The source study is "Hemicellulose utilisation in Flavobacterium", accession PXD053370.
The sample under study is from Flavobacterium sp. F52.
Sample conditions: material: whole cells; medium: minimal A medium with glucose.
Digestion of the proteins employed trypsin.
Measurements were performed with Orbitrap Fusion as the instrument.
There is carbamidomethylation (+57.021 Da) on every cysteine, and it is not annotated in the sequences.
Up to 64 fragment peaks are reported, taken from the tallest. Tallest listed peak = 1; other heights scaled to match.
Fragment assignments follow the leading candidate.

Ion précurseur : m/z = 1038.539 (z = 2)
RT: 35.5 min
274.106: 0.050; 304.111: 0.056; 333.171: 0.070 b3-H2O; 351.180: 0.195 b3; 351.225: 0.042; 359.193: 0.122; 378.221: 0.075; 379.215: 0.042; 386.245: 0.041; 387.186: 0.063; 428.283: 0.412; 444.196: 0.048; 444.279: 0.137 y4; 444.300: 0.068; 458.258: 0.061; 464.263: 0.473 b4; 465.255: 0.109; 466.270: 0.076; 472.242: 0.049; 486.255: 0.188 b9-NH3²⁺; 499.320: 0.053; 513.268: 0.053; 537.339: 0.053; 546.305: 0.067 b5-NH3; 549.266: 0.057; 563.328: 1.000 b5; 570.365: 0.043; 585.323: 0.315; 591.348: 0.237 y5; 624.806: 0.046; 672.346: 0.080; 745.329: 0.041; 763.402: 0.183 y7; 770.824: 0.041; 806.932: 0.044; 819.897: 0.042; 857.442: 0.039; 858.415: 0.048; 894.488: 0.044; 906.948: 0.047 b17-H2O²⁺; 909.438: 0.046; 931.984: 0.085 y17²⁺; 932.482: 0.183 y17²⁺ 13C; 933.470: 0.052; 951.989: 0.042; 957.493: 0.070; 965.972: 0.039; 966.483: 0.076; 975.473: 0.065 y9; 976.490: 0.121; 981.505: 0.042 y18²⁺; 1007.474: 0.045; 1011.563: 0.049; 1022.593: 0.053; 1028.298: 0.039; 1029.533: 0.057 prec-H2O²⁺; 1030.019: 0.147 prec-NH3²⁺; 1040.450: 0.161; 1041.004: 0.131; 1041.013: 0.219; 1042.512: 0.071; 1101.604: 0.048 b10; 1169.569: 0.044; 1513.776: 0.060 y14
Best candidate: NVHIVPEQAIPDGDFPTVK, probability 0.99
Theoretical neutral mass: 2075.0688 Da; Intensity explained: 48%; Backbone bonds with an ion: 9 of 18; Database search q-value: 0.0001; Neutral mass: 2075.063 Da; Order taken from the database: P6-I10, P11-D12, G13-D14, P16-K19